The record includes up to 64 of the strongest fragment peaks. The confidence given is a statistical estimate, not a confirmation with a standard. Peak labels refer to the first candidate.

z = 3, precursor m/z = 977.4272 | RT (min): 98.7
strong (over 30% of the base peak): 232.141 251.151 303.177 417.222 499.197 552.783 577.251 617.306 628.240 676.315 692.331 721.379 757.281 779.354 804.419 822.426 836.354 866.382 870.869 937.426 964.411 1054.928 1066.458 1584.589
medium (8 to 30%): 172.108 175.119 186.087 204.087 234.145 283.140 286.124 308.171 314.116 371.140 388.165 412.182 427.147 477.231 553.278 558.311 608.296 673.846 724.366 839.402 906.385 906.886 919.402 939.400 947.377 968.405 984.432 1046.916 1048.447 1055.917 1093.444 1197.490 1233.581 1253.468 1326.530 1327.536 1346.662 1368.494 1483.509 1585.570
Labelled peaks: y(1) at 175.119, y(2) at 232.141, y(3) at 303.177, y(4) at 417.222, y(5) at 577.251, y(6) at 676.315, y(7) at 836.354, y(8) at 964.411, y(9) at 1093.444, y(10) at 1253.468, y(11) at 1368.494, y(12) at 1483.509, y(13) at 1584.589, y(18) 2+ at 1054.928, b(2) at 251.151, b(3) at 308.171, b(5) at 558.311, b(6) at 721.379, b(7) at 822.426, b(10) 2+ at 552.783, b(11) at 1233.581, b(11) 2+ at 617.306, b(12) at 1346.662, b(12) 2+ at 673.846, b(13) 2+ at 724.366, b(15) 2+ at 839.402, b(16) 2+ at 919.402, y(8)-NH3 at 947.377, b(7)-H2O at 804.419, b(11)-H2O 2+ at 608.296, int(GQ) at 186.087, int(PGQ) at 283.140, int(QC[+57.0215]V) at 388.165, int(PGQE) at 412.182
First choice: LHGHLYTPGQEITN[+0.9840]DC[+57.0215]EQC[+57.0215]VC[+57.0215]NAGR
Confidence: very high
PTMs: deamidation on N14, carbamidomethylation on C16, carbamidomethylation on C19 and carbamidomethylation on C21
Molecular formula: C119H184N38O43S3
Error: +1.9 ppm
Intensity explained: 60%
Bonds covered: 20 of 24
From protein: Mucin-2 (MUC2, Q02817)

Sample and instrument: Sample: Homo sapiens. The sample: material: colorectal tissue, microdissected cells (FFPE); clinical group: adenoma. The peptides result from digestion with trypsin. Fragmentation by HCD.